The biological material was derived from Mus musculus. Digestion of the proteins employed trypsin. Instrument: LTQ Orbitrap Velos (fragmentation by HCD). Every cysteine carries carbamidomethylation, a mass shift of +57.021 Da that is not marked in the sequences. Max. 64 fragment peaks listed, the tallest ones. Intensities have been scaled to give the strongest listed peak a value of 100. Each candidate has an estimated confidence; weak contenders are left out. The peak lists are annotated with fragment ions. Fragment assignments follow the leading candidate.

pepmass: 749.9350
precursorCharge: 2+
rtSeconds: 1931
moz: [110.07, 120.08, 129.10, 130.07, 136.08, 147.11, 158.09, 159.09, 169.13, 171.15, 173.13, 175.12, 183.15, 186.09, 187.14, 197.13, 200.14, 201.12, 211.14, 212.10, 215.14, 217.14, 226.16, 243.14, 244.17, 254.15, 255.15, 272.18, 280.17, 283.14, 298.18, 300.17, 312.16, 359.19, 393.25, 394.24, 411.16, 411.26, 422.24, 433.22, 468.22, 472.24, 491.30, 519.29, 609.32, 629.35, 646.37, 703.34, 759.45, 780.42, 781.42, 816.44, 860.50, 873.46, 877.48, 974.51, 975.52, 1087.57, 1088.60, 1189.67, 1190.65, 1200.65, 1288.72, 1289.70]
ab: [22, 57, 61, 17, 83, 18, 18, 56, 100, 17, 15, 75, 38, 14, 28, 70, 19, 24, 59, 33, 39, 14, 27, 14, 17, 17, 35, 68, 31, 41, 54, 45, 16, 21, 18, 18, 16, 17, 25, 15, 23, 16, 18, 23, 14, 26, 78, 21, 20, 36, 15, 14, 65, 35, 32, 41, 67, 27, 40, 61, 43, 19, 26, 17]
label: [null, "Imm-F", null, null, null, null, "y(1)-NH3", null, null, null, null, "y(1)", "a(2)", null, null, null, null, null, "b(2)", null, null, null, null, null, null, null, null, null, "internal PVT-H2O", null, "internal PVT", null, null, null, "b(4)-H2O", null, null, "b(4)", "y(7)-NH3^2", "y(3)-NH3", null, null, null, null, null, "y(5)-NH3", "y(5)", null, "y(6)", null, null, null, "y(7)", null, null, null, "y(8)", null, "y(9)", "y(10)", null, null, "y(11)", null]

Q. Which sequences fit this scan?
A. IPVTLDTIPVFQR (very high)

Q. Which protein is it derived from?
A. Neutral alpha-glucosidase C (Ganc, Q8BVW0), residues 746 to 758.

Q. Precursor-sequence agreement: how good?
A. That is an error of 0.0 ppm, since the calculated m/z is 749.9350.

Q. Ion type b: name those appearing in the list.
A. b2 and b4.

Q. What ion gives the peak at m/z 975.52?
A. The signal at m/z 975.52 is annotated y(8): the last 8 residues (DTIPVFQR), charge 1+.